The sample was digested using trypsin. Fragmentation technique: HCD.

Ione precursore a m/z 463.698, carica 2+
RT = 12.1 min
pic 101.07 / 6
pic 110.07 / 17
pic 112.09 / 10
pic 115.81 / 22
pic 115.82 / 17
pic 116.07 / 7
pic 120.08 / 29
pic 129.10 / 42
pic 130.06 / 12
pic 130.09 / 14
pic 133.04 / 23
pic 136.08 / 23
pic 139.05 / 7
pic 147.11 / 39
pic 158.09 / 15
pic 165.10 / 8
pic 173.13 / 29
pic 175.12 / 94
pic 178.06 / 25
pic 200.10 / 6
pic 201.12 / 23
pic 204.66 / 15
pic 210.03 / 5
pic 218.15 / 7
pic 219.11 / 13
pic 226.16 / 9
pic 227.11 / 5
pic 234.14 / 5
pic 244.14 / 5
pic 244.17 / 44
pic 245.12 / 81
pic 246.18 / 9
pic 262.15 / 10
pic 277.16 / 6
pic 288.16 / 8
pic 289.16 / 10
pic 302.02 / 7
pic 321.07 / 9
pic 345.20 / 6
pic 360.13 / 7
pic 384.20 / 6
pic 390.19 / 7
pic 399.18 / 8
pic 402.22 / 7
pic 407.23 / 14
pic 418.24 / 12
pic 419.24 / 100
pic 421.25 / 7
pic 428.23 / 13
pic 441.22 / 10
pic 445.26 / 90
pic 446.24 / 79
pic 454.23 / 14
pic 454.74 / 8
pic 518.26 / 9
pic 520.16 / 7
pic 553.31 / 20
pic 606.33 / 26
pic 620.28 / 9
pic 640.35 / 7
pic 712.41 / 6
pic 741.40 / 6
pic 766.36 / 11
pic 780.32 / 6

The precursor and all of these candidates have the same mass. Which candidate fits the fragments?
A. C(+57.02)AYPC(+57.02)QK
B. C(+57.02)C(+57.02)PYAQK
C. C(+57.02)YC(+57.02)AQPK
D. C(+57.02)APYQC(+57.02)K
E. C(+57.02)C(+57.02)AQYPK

Answer: E
b and y ions with a match: 2 for A, 4 for B, 3 for C, 2 for D and 7 for E.

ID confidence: 99%
Peak annotations: imm(Q) 101.07, y1-H2O 129.10, y1-NH3 130.09, a1 133.04, imm(Y) 136.08, y1 147.11, y2-H2O 226.16, y2 244.17, b2 321.07, y3 407.23, y4-NH3 518.26, b4 520.16, y5 606.33, y6 766.36